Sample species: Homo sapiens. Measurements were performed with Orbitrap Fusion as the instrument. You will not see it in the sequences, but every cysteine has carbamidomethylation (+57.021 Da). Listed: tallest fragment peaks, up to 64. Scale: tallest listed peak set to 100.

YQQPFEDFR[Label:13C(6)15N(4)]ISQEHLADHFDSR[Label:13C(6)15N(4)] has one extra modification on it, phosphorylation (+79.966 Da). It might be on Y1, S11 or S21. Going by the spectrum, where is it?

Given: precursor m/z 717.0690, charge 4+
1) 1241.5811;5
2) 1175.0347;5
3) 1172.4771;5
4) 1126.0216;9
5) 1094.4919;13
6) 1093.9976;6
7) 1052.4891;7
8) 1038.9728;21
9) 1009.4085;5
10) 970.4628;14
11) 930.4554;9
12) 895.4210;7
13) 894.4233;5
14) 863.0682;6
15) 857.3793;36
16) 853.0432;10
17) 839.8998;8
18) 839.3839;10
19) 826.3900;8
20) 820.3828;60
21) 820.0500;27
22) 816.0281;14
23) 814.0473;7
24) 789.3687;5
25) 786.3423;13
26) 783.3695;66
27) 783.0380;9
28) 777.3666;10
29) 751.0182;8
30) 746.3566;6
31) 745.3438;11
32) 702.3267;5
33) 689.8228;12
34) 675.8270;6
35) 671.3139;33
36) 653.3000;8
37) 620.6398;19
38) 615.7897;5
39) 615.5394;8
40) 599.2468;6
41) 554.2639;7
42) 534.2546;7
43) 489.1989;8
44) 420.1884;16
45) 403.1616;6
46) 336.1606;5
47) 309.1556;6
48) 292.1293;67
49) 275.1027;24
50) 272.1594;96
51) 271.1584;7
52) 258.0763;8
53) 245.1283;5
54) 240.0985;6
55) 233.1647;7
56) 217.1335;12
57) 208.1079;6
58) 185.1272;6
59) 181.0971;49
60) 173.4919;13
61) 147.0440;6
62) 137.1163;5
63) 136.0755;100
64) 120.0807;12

The modification lies on S11, hence YQQPFEDFR[Label:13C(6)15N(4)]IS[Phospho]QEHLADHFDSR[Label:13C(6)15N(4)]. b2+ at 292.1293 and y19+++ at 816.0281 can be explained by S11 but not by Y1. Judged by y2+ at 272.1594, y5+ at 671.3139 and y7+ at 857.3793, the fit is to S11 and not to S21.

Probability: 99%
Explained peaks: 136.0755 -> immonium Y, 272.1594 -> y2+, 292.1293 -> b2+, 857.3793 -> y7+, 671.3139 -> y5+, 275.1027 -> b2-NH3+, 420.1884 -> b3+, 816.0281 -> y19+++, 970.4628 -> y8+, 786.3423 -> y6+, 120.0807 -> immonium F, 217.1335 -> internal PF-CO, 1126.0216 -> y18-H3PO4++, 930.4554 -> y15-H3PO4++, 489.1989 -> internal PFED, 653.3000 -> y15+++, 1052.4891 -> y17-H3PO4++, 554.2639 -> y9++, 534.2546 -> y4+, 185.1272 -> y1+, 403.1616 -> b3-NH3+, 245.1283 -> internal PF, 336.1606 -> y5++